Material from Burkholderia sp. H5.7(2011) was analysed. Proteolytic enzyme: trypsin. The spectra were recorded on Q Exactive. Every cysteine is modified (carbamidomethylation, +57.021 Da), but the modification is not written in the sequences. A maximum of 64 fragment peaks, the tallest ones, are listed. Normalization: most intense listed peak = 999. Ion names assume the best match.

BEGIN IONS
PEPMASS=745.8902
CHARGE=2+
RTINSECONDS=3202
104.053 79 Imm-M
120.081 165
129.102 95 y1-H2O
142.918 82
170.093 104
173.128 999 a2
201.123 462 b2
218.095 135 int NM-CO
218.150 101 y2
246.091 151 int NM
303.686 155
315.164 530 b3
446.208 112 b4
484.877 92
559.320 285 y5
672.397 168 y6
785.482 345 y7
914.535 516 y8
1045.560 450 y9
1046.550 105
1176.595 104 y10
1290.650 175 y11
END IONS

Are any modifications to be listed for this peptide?
No, none.

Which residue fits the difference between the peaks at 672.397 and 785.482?
The separation is 113.085, consistent with leucine or isoleucine (L/I) at residue mass 113.084.

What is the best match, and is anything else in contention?
TVNMMELINNIAK (0.99)

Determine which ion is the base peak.
m/z 173.128 is assigned as a2, that is, the first 2 residues (TV), charge 1+, minus CO.